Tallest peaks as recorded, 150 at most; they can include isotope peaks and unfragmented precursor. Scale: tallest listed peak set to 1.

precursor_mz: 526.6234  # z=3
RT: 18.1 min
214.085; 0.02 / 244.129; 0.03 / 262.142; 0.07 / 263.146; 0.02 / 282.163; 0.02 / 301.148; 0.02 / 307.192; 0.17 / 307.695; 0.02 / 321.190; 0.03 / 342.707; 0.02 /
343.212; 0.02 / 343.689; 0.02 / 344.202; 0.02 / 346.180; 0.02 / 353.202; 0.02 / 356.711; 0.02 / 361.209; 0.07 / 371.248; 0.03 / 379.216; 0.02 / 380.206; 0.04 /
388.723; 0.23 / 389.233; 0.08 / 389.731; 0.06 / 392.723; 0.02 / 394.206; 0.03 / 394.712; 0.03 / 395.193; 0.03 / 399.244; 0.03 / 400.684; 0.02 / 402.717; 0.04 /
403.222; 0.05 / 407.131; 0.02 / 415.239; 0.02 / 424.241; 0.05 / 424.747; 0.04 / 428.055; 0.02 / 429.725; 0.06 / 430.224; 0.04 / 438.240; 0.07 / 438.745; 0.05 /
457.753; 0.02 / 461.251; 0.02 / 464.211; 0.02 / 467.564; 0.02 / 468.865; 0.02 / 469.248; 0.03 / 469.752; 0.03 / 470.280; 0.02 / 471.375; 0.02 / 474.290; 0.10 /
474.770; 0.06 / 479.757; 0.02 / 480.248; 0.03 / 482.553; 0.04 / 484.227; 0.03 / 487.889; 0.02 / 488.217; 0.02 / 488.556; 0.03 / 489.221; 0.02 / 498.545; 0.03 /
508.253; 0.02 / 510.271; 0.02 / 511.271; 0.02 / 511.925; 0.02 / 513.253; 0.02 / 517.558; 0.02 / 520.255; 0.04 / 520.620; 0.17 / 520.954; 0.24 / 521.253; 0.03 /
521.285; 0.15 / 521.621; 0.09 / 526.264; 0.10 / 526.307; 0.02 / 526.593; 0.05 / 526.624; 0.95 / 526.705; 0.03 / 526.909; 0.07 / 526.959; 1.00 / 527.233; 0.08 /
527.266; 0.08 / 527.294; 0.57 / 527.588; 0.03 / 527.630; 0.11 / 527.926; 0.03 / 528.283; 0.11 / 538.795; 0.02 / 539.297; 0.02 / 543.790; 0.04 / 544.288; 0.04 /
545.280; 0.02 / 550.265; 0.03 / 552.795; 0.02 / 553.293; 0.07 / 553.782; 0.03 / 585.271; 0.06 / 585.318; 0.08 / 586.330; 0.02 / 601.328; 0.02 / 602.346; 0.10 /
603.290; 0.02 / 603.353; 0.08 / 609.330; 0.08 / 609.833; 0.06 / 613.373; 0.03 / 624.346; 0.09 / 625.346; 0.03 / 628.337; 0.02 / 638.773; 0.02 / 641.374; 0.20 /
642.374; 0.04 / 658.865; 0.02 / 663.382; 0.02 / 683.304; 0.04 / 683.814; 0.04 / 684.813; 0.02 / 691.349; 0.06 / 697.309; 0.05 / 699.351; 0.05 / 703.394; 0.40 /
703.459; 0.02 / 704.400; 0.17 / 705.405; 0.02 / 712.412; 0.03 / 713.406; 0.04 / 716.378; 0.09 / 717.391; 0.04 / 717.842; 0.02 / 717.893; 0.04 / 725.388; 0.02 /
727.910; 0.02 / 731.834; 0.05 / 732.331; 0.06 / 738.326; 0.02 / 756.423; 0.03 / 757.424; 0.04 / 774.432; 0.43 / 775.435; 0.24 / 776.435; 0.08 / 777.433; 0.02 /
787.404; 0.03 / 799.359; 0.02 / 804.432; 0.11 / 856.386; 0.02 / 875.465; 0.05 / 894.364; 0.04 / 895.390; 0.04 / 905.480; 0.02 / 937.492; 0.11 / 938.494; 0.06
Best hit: KRNELYATQIVDK
ID confidence: firm, 99%
Modifications: none
Formula: C69H116N20O22
Monoisotopic mass: 1576.8573 Da
Error: -5.7 ppm
Intensity explained: 68%
Cleavages seen: 11 of 12
Stretches of unproven order: R2-N3
Ion assignments:
244.129 y2-H2O
262.142 y2
263.146 y2+i
301.148 internal-ATQ
321.190 b5(2+)
343.689 y6-NH3(2+)
361.209 y3
371.248 a3
394.206 b6-NH3(2+)
399.244 b3
402.717 b6(2+)
429.725 b7-NH3(2+)
430.224 b7-NH3(2+)+i
438.240 b7(2+)
438.745 b7(2+)+i
464.211 internal-YATQ
469.248 y8(2+)
469.752 y8(2+)+i
474.290 y4
479.757 b8-H2O(2+)
480.248 b8-NH3(2+)
510.271 b4-H2O
520.620 precursor-H2O(3+)
520.954 precursor-NH3(3+)
521.285 precursor-NH3(3+)+i
521.621 precursor-NH3(3+)+2i
526.624 precursor(3+)
526.959 precursor(3+)+i
527.294 precursor(3+)+2i
527.630 precursor(3+)+3i
528.283 b4
543.790 b9-H2O(2+)
544.288 b9-H2O(2+)+i
552.795 b9(2+)
585.318 y5-NH3
602.346 y5
603.353 y5+i
609.330 b10(2+)
609.833 b10(2+)+i
613.373 a5
624.346 b5-NH3
625.346 b5-NH3+i
641.374 b5
642.374 b5+i
658.865 b11(2+)
703.394 y6
704.400 y6+i
705.405 y6+2i
716.378 b12(2+)
725.388 y12(2+)
756.423 y7-H2O
774.432 y7
775.435 y7+i
776.435 a6
777.433 a6+i
787.404 b6-NH3
804.432 b6
875.465 b7
937.492 y8
938.494 y8+i
Apparently also in the isolation window: SPM[+15.9949]YQVGDVTGDHR (3+, m/z 526.57): y4 484.227, y5 585.271, y7 799.359, y8 856.386, b8 894.364

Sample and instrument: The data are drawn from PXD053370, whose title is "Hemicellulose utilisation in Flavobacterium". organism=Flavobacterium sp. F52. Conditions of this sample: strain: DSM2064 (UW101); material: whole cells; medium: minimal A medium with xyloglucan. Digestion: trypsin. Acquisition was done on Orbitrap Fusion.